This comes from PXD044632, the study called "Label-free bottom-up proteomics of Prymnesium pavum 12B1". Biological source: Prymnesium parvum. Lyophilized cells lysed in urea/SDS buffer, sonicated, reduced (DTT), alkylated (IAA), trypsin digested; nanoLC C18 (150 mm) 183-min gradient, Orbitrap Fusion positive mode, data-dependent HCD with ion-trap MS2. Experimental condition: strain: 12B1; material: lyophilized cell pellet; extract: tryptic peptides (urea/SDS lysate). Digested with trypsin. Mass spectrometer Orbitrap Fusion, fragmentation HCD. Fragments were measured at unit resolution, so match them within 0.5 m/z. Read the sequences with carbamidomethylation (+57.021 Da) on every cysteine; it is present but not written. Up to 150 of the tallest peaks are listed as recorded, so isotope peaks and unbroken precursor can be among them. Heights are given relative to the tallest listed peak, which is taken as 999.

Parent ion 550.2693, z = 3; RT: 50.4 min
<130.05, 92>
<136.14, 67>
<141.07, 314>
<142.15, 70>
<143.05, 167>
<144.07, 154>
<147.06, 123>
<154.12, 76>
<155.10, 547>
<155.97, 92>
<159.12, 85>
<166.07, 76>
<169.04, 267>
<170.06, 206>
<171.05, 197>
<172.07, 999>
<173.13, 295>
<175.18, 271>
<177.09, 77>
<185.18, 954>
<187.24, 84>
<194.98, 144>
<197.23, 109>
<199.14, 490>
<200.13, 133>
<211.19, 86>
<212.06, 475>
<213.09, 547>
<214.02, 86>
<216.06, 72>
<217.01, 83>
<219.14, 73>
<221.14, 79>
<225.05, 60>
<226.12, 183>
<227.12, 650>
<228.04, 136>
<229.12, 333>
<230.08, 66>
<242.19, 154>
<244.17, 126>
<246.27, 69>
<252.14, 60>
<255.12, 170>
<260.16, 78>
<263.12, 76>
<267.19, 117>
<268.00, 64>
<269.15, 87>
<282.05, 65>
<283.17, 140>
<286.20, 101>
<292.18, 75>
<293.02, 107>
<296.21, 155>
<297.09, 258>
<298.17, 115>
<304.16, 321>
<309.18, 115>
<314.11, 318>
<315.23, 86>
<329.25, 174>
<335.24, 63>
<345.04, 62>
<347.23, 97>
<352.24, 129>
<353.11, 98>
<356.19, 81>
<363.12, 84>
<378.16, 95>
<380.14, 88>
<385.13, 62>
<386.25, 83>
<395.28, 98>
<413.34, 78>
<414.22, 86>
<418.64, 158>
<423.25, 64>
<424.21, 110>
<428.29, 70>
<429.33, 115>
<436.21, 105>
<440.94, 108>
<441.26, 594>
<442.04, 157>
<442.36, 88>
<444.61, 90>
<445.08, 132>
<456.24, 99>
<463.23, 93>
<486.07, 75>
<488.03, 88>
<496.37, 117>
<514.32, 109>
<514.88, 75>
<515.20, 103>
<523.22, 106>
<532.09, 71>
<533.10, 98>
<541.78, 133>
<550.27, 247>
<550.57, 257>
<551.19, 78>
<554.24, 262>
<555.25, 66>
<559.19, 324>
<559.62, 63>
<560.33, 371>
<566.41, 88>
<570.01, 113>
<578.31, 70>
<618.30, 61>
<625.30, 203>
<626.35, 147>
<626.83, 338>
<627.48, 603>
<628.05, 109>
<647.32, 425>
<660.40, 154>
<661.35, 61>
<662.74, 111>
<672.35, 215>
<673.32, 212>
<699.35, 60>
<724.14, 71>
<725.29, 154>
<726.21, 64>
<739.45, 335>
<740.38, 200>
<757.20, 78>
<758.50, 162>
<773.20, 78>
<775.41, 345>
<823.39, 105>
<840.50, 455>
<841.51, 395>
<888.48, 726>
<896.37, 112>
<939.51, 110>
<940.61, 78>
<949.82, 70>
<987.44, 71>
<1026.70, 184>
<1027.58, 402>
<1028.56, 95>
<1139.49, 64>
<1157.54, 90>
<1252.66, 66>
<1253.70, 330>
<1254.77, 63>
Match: NGGPAPESVTNAIHER [0.99]
Formula: C68H109N23O25
Precursor mass error: -6.3 ppm
Intensity explained: 26%
Bond coverage: 12 of 15
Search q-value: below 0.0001
Species: Prymnesium parvum
Measured neutral mass: 1647.786 Da
Stretches of unproven order: N1-G2, P4-A5, E7-S8
Interpreted peaks: 154.12 b2-H2O, 155.10 b2-NH3, 172.07 b2, 175.18 y1, 212.06 b3-NH3, 221.14 y3²⁺, 229.12 b3, 286.20 y2-H2O, 304.16 y2, 309.18 b4-NH3, 314.11 y8³⁺, 423.25 y3-H2O, 424.21 y3-NH3, 441.26 y3, 554.24 y4, 555.25 y4 13C, 578.31 y10²⁺, 625.30 y5, 626.83 y11²⁺, 739.45 y6, 740.38 y6 13C, 823.39 y7-NH3, 840.50 y7, 939.51 y8, 940.61 y8 13C, 1252.66 y11